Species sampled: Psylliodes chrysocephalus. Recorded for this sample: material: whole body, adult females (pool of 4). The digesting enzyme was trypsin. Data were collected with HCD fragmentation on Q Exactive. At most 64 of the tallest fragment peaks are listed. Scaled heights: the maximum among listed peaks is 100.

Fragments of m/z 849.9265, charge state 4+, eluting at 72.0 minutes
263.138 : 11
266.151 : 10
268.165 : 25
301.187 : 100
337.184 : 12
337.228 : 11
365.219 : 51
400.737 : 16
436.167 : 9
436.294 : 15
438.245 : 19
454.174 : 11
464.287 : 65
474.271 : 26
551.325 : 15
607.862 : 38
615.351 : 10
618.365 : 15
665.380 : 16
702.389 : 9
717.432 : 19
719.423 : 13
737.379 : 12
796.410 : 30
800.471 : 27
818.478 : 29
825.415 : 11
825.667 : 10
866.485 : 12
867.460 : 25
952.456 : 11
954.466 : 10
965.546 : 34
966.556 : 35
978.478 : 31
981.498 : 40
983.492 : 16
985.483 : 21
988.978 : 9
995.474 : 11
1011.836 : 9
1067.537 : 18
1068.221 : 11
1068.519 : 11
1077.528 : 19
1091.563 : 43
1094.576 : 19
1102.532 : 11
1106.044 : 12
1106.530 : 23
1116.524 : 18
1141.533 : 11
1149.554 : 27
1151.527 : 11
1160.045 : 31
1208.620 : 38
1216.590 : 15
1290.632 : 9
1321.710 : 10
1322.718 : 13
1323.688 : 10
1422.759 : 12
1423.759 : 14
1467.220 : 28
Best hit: VPPAVPGVTFLSGGQSEEEATINLNAMNLHPGK and a sodium ion in place of a proton (+21.982 Da), position not fixed by the fragments
Match confidence: highly likely
Precursor neutral mass: 3395.677 Da
Fragment ions:
- 266.151: int PPA
- 268.165: int PAV
- 301.187: y(3)
- 365.219: b(4)
- 436.294: a(5)
- 438.245: y(4)
- 464.287: b(5)
- 551.325: y(5)
- 615.351: int PGVTFL
- 618.365: b(7)
- 665.380: y(6)
- 717.432: b(8)
- 796.410: y(7)
- 800.471: b(9)-H2O
- 818.478: b(9)
- 867.460: y(8)
- 965.546: b(10)
- 966.556: b(10) isotope
- 978.478: y(28)³⁺
- 981.498: y(9)
- 995.474: y(18)²⁺
- 1067.537: y(31)³⁺
- 1094.576: y(10)
- 1116.524: y(21)²⁺
- 1151.527: y(22)-NH3²⁺
- 1160.045: y(22)²⁺
- 1208.620: y(11)
- 1216.590: y(23)²⁺
- 1321.710: y(12)
- 1322.718: y(12) isotope
- 1422.759: y(13)
- 1423.759: y(13) isotope
- 1467.220: y(28)²⁺